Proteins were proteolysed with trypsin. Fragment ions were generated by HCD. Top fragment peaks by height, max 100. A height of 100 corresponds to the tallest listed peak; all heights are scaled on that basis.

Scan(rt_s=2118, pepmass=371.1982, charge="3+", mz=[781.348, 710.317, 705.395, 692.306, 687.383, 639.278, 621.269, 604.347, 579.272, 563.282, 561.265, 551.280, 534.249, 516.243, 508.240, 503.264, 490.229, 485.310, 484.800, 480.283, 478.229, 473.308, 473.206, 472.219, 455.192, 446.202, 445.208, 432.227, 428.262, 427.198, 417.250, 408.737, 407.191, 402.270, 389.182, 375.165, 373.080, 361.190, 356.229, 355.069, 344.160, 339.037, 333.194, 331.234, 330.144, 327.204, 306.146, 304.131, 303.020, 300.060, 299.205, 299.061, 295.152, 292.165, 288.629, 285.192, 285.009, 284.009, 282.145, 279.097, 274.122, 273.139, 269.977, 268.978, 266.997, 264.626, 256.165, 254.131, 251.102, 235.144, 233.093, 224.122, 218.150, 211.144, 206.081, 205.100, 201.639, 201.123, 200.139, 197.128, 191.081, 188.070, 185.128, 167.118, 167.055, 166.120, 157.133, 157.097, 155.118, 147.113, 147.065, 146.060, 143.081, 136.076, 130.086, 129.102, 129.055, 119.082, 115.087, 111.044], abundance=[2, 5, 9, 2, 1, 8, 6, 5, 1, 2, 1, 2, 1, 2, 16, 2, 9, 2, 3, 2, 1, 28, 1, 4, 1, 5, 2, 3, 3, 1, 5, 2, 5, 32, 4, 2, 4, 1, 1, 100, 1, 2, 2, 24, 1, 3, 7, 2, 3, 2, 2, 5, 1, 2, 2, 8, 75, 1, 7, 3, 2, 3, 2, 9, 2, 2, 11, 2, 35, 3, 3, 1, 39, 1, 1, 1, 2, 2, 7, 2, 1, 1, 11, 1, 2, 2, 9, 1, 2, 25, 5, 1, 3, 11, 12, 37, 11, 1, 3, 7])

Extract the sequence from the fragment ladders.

The precursor sits at m/z 371.1982 with charge 3+, so the neutral mass is 1110.573 Da.

y ladder (C-terminus first), start = water + proton (19.018):
y1 147.113: +128.095 = K
y2 218.150: +71.037 = A
y3 331.234: +113.084 = L/I
y4 402.270: +71.036 = A
y5 473.308: +71.038 = A
y6 604.347: +131.039 = M
y7 705.395: +101.048 = T
Last y ion to MH+: 406.19 = an open gap

The b-ion series, read from the N-terminus, with a start of 1.007 (one proton):
b2 279.097: +278.090 = perhaps D + Y, or F + M, or M + M(+15.99) (order unknown)
b3 407.191: +128.094 = K
b4 508.240: +101.049 = T
b5 639.278: +131.038 = M
b6 710.317: +71.039 = A
b7 781.348: +71.031 = A
Remaining mass between the last b ion and MH+ - H2O: 312.22 = tentatively R + R

Together the steps give <gap 278.090>KTMAALAK, with each open stretch written as its mass. L is written for L/I.

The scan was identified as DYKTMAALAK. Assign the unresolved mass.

DY weighs 278.090, for the gap of 278.090.
The peptide's calculated mass is 1110.574 Da.

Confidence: very strong
Assigned peaks: 218.150 = y2 | 129.102 = y1-H2O | 251.102 = a2 | 402.270 = y4 | 473.308 = y5 | 147.113 = y1 | 331.234 = y3 | 508.240 = b4 | 130.086 = y1-NH3 | 136.076 = Y immonium | 256.165 = internal-AAL | 185.128 = internal-AL | 157.133 = internal-AL-CO | 490.229 = b4-H2O | 705.395 = y7 | 639.278 = b5 | 200.139 = y2-H2O | 621.269 = b5-H2O | 710.317 = b6 | 407.191 = b3 | 417.250 = y8++ | 604.347 = y6 | 389.182 = b3-H2O | 279.097 = b2 | 143.081 = internal-AA | 233.093 = internal-TM | 115.087 = internal-AA-CO | 432.227 = internal-KTMA | 327.204 = internal-AALA | 292.165 = internal-YK | 201.123 = y2-NH3 | 692.306 = b6-H2O | 201.639 = y4++ | 408.737 = y8-NH3++ | 304.131 = internal-TMA | 166.120 = y3++ | 781.348 = b7 | 274.122 = internal-MAA | 687.383 = y7-H2O | 205.100 = internal-TM-CO | 361.190 = internal-KTM